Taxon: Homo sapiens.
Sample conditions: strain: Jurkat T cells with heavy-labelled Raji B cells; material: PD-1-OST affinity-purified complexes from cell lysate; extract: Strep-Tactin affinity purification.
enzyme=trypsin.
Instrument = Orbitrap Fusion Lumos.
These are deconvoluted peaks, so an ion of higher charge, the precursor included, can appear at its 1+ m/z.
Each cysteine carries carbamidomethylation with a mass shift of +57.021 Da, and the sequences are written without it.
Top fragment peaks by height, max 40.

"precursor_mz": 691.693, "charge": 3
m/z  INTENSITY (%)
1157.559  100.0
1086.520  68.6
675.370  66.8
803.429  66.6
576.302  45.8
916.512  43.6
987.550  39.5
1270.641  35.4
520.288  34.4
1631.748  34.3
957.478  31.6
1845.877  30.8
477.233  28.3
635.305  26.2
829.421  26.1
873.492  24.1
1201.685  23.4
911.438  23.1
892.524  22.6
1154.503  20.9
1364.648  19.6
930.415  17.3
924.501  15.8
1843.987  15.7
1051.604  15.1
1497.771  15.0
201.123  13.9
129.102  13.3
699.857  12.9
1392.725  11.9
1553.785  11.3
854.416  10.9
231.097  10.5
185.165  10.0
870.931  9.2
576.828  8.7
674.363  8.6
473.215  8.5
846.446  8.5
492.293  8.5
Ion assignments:
y3 477.233
a5 492.293
b5 520.288
y4 576.302
y5 675.370
b13 2+ 699.857
y6 803.429
b8 829.421
y7 916.512
b9 957.478
y8 987.550
b10 1086.520
b11 1157.559
b12 1270.641
b14 1497.771
y13 1553.785
ID: R(+10.01)PGQAPPDQEALQVVYER(+10.01)
ID confidence: secure
PTMs: a heavy SILAC label on R1 and a heavy SILAC label on R18
Calculated mass: 2072.0554 Da
Share of listed intensity explained: 61%
Bond coverage: 9 of 17
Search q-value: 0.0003
Taxon: Homo sapiens
Order taken from the database: R1-A5, P6-D8, Y16-R18